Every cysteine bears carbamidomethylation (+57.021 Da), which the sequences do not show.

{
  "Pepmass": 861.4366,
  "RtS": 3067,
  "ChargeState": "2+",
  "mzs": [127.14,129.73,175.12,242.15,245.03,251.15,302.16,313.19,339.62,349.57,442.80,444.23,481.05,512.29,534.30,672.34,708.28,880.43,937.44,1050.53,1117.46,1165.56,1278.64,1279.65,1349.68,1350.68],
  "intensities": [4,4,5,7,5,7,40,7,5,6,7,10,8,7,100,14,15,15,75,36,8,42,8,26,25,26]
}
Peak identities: y4 534.30, y9 937.44, y11 1165.56, b3 302.16, y10 1050.53, y13 isotope 1350.68, y13 1349.68, y8 880.43, b7 672.34, b5 444.23, y12 1278.64, internal-GLAA 313.19, internal-GLA 242.15, y1 175.12
Candidates, best first: {"MGLAALDLGGSSDPYVR": 0.99}
Mods: none; Molecular formula: C74H120N20O25S; Theoretical neutral mass: 1720.8454 Da; Precursor mass error: +7.7 ppm; Matched intensity: 80%; Bond coverage: 9 of 16; Protein: Synaptotagmin-5 (SYT5, O00445); Organism: Homo sapiens; Precursor neutral mass: 1720.859 Da

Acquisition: The sample was obtained from Homo sapiens. Fragmentation method: HCD.